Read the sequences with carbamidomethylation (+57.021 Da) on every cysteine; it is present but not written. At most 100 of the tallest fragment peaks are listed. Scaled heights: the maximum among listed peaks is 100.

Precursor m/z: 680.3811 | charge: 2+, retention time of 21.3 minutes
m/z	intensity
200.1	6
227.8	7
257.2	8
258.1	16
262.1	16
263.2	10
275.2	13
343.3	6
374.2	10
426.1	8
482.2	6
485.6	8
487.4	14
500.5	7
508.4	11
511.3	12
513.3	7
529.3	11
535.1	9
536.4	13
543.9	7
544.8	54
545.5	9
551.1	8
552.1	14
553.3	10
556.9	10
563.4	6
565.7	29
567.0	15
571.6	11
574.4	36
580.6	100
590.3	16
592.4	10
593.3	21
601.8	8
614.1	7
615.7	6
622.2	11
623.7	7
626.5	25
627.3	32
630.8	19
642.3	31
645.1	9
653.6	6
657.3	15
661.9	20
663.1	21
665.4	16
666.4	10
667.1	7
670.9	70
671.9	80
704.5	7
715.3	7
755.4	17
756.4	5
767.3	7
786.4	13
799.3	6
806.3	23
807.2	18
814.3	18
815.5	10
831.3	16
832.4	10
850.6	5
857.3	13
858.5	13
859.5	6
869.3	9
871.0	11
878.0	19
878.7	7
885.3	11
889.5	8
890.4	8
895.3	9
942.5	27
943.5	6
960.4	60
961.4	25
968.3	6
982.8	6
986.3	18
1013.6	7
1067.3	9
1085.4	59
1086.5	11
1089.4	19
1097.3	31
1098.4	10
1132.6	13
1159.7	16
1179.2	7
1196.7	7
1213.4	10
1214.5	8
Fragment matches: 258.1 y2-NH3, 275.2 y2, 374.2 y3, 511.3 b5-H2O, 529.3 b5, 544.8 y9++, 574.4 y5, 580.6 y10++, 657.3 b6, 670.9 precursor-H2O++, 786.4 b7, 814.3 y7-NH3, 815.5 y7-NH3 M+1, 831.3 y7, 832.4 y7 M+1, 960.4 y8, 961.4 y8 M+1, 968.3 b9-H2O, 986.3 b9, 1085.4 b10, 1086.5 b10 M+1, 1159.7 y10, 1196.7 b11-NH3, 1213.4 b11, 1214.5 b11 M+1
Assignment: SLAKEQESLVQK (almost certain, 99%)
Modifications: none
Error: +5.2 ppm
Share of listed intensity explained: 39%
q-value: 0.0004
Protein: ATP-dependent RNA helicase DDX51 (DDX51, Q8N8A6)
Organism: Homo sapiens
Residues the ladder does not order: S1-L2, S8-L9

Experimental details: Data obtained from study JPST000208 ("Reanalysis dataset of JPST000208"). Sample source (organism): Homo sapiens. Sample details: material: cultured cells; health: colorectal cancer; mixed cell lines: SW480 (non-metastatic) and SW620 (metastatic). Peptides were generated by digestion with trypsin. Analysis was carried out on LTQ Orbitrap Velos. Fragments were measured at unit resolution, so match them within 0.5 m/z.